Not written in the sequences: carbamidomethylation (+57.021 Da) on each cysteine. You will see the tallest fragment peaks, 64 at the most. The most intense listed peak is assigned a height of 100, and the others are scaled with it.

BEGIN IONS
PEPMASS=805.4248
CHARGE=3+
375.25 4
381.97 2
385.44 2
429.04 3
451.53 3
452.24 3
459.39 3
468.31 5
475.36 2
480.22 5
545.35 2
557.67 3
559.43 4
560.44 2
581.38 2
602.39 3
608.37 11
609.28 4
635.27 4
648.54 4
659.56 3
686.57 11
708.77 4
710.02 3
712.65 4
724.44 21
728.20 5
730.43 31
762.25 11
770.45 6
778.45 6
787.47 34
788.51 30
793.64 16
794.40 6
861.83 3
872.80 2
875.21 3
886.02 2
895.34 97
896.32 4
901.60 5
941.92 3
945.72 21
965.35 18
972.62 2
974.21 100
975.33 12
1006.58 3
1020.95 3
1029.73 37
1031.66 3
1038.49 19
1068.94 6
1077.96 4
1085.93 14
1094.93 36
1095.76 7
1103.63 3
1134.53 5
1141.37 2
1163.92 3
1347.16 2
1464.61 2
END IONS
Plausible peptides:
* ILLQGTPVAQM[Oxidation]TEDAIDGERLK (confidence 0.55)
* ILLQGTP[Oxidation]VAQMTEDAIDGERLK (confidence 0.15)
* other (confidence 0.30)
Same sequence; the site is what is uncertain.
Annotation (best match):
  468.31 b4+
  545.35 y4+
  602.39 y5+
  608.37 b6-H2O+
  686.57 y19-H2O+++
  724.44 y20-H2O+++ or y20-NH3+++
  730.43 y20+++
  895.34 y16++
  901.60 y8+
  945.72 y17++
  965.35 y18-H2O++ or y18-NH3++
  974.21 y18++
  1038.49 y19++
  1077.96 b20++
  1085.93 y20-H2O++ or y20-NH3++
  1094.93 y20++
  1134.53 b21++

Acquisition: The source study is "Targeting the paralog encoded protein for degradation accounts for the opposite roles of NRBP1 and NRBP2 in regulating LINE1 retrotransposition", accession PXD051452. Organism of origin: Homo sapiens. Recorded for this sample: strain: MCF-7; material: cells; extract: immunoprecipitate, in-gel trypsin digest. Protein cleavage by trypsin. Expect fragment mass errors of up to 0.5 m/z.